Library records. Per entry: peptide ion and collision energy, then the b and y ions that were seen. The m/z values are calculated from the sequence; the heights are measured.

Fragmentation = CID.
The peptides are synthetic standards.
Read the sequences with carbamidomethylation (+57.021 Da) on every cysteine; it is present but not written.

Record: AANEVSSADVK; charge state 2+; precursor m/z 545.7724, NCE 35
246.181 10 y2
257.124 4 b3
361.208 10 y3
386.167 22 b4
432.245 8 y4
474.735 30 y9^2
485.235 45 b5
510.254 3 y10^2
519.277 22 y5
572.267 7 b6
606.309 100 y6
659.299 3 b7
705.378 54 y7
730.337 4 b8
834.420 12 y8
845.364 10 b9
944.432 8 b10
948.463 12 y9

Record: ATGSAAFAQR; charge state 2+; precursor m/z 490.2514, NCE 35
173.092 20 b2
175.119 10 y1
230.114 1 b3
303.178 25 y2
317.146 15 b4
332.182 2 y6^2
374.215 57 y3
388.183 30 b5
404.209 28 y8^2
454.733 19 y9^2
459.220 36 b6
521.283 97 y4
592.320 100 y5
606.288 18 b7
663.357 42 y6
677.325 10 b8
750.389 13 y7
805.384 11 b9
807.411 79 y8

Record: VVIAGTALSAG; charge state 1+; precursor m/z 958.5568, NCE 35
541.334 4 b6
576.299 7 y7
612.372 31 b7
647.336 11 y8
725.456 73 b8
760.420 7 y9
812.488 56 b9
883.525 100 b10

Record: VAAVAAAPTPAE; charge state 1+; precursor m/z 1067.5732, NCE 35
316.150 13 y3
341.218 1 b4
412.255 3 b5
417.198 2 y4
483.293 13 b6
514.251 100 y5
554.330 57 b7
585.288 34 y6
651.382 5 b8
656.325 20 y7
727.362 16 y8
752.430 43 b9
826.430 7 y9
849.483 6 b10
897.468 5 y10
920.520 44 b11
968.505 4 y11

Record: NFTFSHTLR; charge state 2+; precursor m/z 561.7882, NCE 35
175.119 4 y1
262.119 24 b2
288.203 4 y2
307.174 2 y5^2
363.166 10 b3
380.709 2 y6^2
389.251 12 y3
431.233 49 y7^2
504.767 24 y8^2
510.235 24 b4
526.310 20 y4
597.267 2 b5
613.342 43 y5
734.326 4 b6
760.410 71 y6
835.373 4 b7
861.458 100 y7
948.457 4 b8

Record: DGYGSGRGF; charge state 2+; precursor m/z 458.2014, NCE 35
166.086 5 y1
173.056 2 b2
223.108 3 y2
290.646 10 y6^2
336.119 32 b3
372.177 28 y7^2
375.662 5 b8^2
379.209 1 y3
393.140 16 b4
400.688 3 y8^2
436.230 39 y4
480.173 7 b5
523.262 20 y5
580.284 100 y6
693.295 5 b7
743.347 3 y7
750.317 3 b8

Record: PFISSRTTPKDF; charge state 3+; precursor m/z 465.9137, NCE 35
166.086 4 y1
245.128 28 b2
281.113 9 y2
344.692 2 b6^2
358.213 6 b3
409.208 2 y3
445.245 6 b4
445.740 3 b8^2
476.248 4 y8^2
494.267 16 b9^2
506.261 9 y4
519.764 26 y9^2
558.314 10 b10^2
576.306 100 y10^2
607.309 4 y5
615.828 18 b11^2
649.841 45 y11^2
708.356 1 y6
890.473 4 b8
1038.521 2 y9

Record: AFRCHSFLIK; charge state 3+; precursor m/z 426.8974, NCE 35
130.602 15 y2^2
147.113 20 y1
219.113 4 b2
260.197 7 y2
304.194 4 y5^2
336.655 41 b5^2
372.724 4 y6^2
373.281 13 y3
375.214 2 b3
380.171 46 b6^2
452.739 2 y7^2
453.706 30 b7^2
510.248 100 b8^2
520.349 26 y4
530.790 26 y8^2
535.245 4 b4
566.790 100 b9^2
604.324 13 y9^2
607.381 48 y5
672.303 6 b5
1019.488 4 b8

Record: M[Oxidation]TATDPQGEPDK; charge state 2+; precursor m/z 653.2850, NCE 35
249.090 37 b2
262.140 4 y2
320.127 8 b3
337.161 2 y6^2
359.193 60 y3
385.688 20 y7^2
421.175 26 b4
488.235 8 y4
493.725 2 y9^2
529.243 7 y10^2
536.202 53 b5
545.257 30 y5
633.255 9 b6
673.315 3 y6
761.313 9 b7
770.368 100 y7
818.335 22 b8
885.395 40 y8
947.378 72 b9
986.443 68 y9
1044.430 9 b10
1057.480 51 y10
1159.457 13 b11

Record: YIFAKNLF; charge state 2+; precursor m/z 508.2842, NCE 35
166.086 7 y1
277.155 34 b2
279.170 1 y2
370.211 2 y6^2
424.223 5 b3
425.745 6 b7^2
426.753 2 y7^2
495.260 3 b4
521.308 3 y4
592.345 10 y5
737.398 2 b6
739.414 100 y6
850.482 17 b7

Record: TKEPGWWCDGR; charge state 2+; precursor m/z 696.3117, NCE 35
230.150 8 b2
232.140 12 y2
257.137 1 b5^2
347.167 2 y3
359.193 30 b3
507.198 7 y4
517.219 13 y8^2
581.740 3 y9^2
609.256 2 b10^2
645.788 4 y10^2
879.357 3 y6
885.425 3 b7
936.378 4 y7
1033.431 100 y8
1160.483 19 b9
1162.474 23 y9

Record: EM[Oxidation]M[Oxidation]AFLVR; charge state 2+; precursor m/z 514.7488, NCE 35
175.119 30 y1
274.187 52 y2
277.085 2 b2
376.710 9 y6^2
387.271 100 y3
450.228 6 y7^2
495.158 1 b4
534.340 47 y4
605.377 20 y5
642.226 2 b5
752.412 19 y6
755.310 2 b6
854.379 3 b7